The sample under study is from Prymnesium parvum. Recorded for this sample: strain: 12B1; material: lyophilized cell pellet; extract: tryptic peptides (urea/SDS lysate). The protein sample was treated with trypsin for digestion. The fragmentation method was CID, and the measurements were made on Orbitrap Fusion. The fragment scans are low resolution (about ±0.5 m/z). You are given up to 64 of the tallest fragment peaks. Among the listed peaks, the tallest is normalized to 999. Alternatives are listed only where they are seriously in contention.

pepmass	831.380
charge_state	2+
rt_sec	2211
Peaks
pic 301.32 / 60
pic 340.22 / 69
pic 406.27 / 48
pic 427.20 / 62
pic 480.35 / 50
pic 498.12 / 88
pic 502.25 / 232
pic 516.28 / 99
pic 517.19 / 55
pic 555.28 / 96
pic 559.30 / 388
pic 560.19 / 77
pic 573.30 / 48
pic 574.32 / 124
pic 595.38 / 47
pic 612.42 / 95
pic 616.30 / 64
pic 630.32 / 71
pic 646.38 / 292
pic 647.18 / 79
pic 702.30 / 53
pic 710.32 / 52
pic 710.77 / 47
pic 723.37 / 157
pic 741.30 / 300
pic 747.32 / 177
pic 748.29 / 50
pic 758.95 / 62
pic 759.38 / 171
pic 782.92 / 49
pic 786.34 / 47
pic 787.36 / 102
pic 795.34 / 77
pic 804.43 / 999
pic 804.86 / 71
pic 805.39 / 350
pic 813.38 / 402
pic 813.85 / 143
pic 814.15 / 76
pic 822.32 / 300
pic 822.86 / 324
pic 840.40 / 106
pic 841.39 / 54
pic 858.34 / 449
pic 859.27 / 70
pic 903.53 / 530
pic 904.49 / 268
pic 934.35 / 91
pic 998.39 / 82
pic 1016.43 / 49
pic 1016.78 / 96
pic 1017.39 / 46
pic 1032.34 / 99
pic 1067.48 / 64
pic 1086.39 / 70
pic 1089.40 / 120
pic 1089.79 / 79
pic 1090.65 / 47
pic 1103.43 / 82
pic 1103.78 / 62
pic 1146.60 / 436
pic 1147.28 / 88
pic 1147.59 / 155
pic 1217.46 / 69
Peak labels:
b3-H2O 340.22
b4-H2O 427.20
b5-H2O 498.12
y5 502.25
b5 516.28
b6-H2O 555.28
y6 559.30
y6+i 560.19
b6 573.30
b7-H2O 612.42
b7 630.32
y7 646.38
y16²⁺ 710.32
b8-H2O 741.30
y8 747.32
y8+i 748.29
b8 759.38
y9-H2O 786.34
y9-NH3 787.36
y9 804.43
p-H2O²⁺ 822.86
b9-H2O 840.40
b9-H2O+i 841.39
b9 858.34
b9+i 859.27
y10 903.53
y10+i 904.49
b11-H2O 998.39
b11 1016.43
b12 1103.43
y13 1146.60
Rank 1: ELDSAGGEVGTSGPNSGK (99%)
Formula: C66H108N20O30 | Explained intensity: 64% | Bonds covered: 10 of 17 | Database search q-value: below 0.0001 | From protein: Uncharacterized protein (AB1Y20_011608, A0AB34IHX1) | Precursor neutral mass: 1660.745 Da